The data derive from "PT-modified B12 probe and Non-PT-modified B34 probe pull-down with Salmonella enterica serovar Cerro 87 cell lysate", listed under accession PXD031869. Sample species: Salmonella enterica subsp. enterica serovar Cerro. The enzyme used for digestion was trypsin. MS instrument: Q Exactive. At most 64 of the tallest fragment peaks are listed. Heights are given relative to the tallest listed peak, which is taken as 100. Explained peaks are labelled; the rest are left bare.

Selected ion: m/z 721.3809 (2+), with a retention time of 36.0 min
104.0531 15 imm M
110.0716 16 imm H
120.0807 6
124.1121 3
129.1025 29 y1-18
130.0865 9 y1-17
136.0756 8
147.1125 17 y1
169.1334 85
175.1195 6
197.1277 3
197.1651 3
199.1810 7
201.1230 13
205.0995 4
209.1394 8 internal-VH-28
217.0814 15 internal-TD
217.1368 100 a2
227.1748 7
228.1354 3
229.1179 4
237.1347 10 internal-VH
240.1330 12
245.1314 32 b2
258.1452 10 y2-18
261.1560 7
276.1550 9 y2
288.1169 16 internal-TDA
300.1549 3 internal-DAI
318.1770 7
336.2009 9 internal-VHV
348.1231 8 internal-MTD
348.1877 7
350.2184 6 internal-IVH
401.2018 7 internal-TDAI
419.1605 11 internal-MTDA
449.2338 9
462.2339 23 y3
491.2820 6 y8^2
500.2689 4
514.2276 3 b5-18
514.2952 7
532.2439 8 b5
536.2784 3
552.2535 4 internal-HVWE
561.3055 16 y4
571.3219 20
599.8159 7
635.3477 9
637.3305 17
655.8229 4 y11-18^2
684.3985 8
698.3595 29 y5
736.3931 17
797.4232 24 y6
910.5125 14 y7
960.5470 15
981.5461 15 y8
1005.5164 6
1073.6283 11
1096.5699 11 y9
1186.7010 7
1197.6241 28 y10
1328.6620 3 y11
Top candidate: IMTDAIVHVWEK
Estimated confidence: very strong
Mass error: +2.6 ppm
Explained intensity: 62%
Neutral mass: 1440.747 Da
Stretches of unproven order: none